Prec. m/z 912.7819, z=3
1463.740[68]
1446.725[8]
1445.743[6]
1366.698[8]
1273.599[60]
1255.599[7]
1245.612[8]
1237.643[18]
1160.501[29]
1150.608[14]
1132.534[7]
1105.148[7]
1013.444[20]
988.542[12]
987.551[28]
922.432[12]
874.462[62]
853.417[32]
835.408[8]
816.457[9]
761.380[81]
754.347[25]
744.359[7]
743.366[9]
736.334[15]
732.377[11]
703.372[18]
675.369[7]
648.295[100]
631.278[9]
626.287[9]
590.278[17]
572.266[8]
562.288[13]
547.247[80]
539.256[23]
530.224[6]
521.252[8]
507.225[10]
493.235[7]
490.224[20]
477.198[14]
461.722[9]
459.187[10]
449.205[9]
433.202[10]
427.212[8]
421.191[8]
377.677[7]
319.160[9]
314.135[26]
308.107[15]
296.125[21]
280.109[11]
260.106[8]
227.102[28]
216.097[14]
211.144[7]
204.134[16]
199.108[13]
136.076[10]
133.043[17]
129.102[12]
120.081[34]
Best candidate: GHTSGVSQVC(+57.02)FLPESYLLLTGGNDGK, secure
Mods: carbamidomethylation on C10 | Molecular formula: C119H186N32O40S | Calculated monoisotopic mass: 2735.3225 Da | Mass error: +0.5 ppm | Measured neutral mass: 2735.324 Da | Residues the ladder does not order: G1-V6, G25-K26
Explained peaks:
204.13: y2
319.16: y3
433.20: y4
490.22: y5
547.25: y6
648.30: y7
761.38: y8
874.46: y9
987.55: y10
1150.61: y11
1237.64: y12
1366.70: y13
1463.74: y14
732.38: y14^2
539.26: b6
626.29: b7
754.35: b8
377.68: b8^2
853.42: b9
427.21: b9^2
1013.44: b10
507.23: b10^2
1160.50: b11
1273.60: b12
129.10: y1-18
530.22: y6-17
743.37: y8-18
744.36: y8-17
1445.74: y14-18
1446.73: y14-17
521.25: b6-18
736.33: b8-18
835.41: b9-18
1255.60: b12-18
1245.61: a12
199.11: int PE-28
211.14: int LP
216.10: int SQ
227.10: int PE
260.11: int VC(+57.02)
280.11: int C(+57.02)F-28
296.13: int PES-18
308.11: int C(+57.02)F
314.14: int PES
421.19: int C(+57.02)FL
477.20: int PESY
590.28: int PESYL
120.08: F immonium
133.04: C(cam) immonium
136.08: Y immonium

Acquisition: Sample details: run type: standard. Fragmentation by HCD. Sample: chemically synthesised peptides.